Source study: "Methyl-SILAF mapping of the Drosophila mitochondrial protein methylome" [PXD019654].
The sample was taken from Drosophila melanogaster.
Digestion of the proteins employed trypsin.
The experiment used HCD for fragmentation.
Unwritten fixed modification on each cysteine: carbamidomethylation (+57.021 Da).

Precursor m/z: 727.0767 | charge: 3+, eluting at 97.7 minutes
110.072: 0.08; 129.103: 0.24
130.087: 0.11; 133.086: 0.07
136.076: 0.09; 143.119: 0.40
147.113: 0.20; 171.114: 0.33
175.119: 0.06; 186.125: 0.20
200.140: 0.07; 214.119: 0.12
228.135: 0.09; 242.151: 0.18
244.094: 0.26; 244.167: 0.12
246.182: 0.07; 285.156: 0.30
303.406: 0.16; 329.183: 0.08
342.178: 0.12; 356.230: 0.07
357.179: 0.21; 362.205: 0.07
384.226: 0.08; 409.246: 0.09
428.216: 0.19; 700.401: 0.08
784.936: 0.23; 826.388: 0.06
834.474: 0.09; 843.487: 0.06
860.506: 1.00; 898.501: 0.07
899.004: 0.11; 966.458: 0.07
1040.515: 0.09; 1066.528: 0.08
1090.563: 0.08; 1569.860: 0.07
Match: AVNVQVPVHVDRPYPVYVK
Conf.: highly likely
Mods: none
Molecular formula: C102H159N27O26
Matched intensity: 43%
Cleavages seen: 8 of 18
From protein: HL02234p (Vajk3, Q9V3Z9)
Protein positions: 219-237
Organism: Drosophila melanogaster
Neutral mass: 2178.208 Da
Peak labels: 110.072 [immonium H], 129.103 [y1-H2O], 130.087 [y1-NH3], 136.076 [immonium Y], 143.119 [a2], 147.113 [y1], 171.114 [b2], 246.182 [y2], 285.156 [b3], 342.178 [int NVQ], 356.230 [a4], 384.226 [b4], 409.246 [y3], 784.936 [y13^2], 834.474 [y14^2], 898.501 [y15^2], 899.004 [y15^2 M+1]